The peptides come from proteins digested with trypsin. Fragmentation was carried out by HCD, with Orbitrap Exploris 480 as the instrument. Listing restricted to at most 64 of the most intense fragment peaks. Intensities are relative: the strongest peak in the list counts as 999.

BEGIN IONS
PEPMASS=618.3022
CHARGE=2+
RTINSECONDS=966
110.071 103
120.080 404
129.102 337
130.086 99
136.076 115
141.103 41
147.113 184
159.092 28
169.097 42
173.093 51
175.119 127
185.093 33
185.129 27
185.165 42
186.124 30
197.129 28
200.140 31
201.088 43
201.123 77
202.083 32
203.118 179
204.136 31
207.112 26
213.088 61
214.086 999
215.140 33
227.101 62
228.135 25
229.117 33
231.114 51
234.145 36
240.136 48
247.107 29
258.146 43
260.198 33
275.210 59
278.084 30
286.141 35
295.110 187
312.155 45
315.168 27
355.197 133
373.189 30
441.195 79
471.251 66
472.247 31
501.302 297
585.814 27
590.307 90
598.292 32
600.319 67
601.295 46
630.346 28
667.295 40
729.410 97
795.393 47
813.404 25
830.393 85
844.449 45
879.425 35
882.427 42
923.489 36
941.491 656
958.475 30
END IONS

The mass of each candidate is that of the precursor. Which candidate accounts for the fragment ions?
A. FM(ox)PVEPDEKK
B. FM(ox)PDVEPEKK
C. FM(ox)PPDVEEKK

B; FM(ox)PDVEPEKK. Matched ions (b and y): 7 for A, 9 for B and 6 for C.

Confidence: very strong, 99%
Peak assignments: 120.080 immonium F | 129.102 y1-H2O | 130.086 y1-NH3 | 147.113 y1 | 231.114 b2-CH4SO | 275.210 y2 | 295.110 b2 | 312.155 internal PDV | 355.197 internal PEK | 441.195 internal PDVE | 471.251 y8++ | 501.302 y4 | 630.346 y5 | 667.295 internal PDVEPE | 729.410 y6 | 844.449 y7 | 923.489 y8-H2O | 941.491 y8